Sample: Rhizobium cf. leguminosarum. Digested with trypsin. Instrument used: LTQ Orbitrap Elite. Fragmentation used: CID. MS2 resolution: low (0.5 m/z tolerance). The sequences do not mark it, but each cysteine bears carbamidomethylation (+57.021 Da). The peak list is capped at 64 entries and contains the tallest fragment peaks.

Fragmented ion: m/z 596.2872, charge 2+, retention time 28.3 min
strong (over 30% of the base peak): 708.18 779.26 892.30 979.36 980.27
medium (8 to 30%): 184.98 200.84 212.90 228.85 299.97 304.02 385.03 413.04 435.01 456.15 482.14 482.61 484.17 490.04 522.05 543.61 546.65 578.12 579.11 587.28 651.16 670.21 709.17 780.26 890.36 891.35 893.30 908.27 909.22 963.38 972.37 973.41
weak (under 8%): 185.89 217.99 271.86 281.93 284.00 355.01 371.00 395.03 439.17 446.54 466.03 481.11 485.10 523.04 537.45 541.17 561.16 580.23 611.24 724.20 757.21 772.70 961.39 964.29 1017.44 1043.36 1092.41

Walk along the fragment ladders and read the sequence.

Precursor: m/z 596.2872; charge: 2+; neutral mass: 1190.560 Da.

y ladder from the C-terminus, baseline water + proton = 19.018:
y2 304.02: +285.00 = a gap that fits E + R, or V + W (order open)
y3 435.01: +130.99 = M
y4 522.05: +87.04 = S
y5 651.16: +129.11 = E
y6 708.18: +57.02 = G
y7 779.26: +71.08 = A
y8 908.27: +129.01 = E
y9 979.36: +71.09 = A
y10 1092.41: +113.05 = L/I
Whole peptide (MH+) minus the last y ion: 99.16 = V

The b-ion series, read from the N-terminus, with a start of 1.007 (one proton):
b2 212.90: +211.89 = a gap that fits D + P, or L/I + V (order open)
b3 284.00: +71.10 = A
b4 413.04: +129.04 = E
b5 484.17: +71.13 = A
b6 541.17: +57.00 = G
b7 670.21: +129.04 = E
b8 757.21: +87.00 = S
b10 1017.44: +260.23 = a gap that fits E + M, or F + L/I, or L/I + M(+15.99), or P + Y (order open)
Last b ion to MH+ minus water: 156.12 = R

The complement of y 304.02 lies 128.89 from b 1017.44: E

Result: VLAEAGESMER, 1190.560 Da (calculated). The ladders do not distinguish L from I.

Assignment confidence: firm, 99%
Annotation:
184.98 → a2
212.90 → b2
284.00 → b3
304.02 → y2
395.03 → b4-H2O
413.04 → b4
435.01 → y3
456.15 → a5
481.11 → y9-H2O 2+
484.17 → b5
485.10 → b5 isotope
490.04 → y9 2+
522.05 → y4
523.04 → y4 isotope
541.17 → b6
546.65 → y10 2+
587.28 → precursor-H2O 2+
651.16 → y5
670.21 → b7
708.18 → y6
709.17 → y6 isotope
757.21 → b8
779.26 → y7
780.26 → y7 isotope
908.27 → y8
909.22 → y8 isotope
961.39 → y9-H2O
979.36 → y9
980.27 → y9 isotope
1017.44 → b10
1092.41 → y10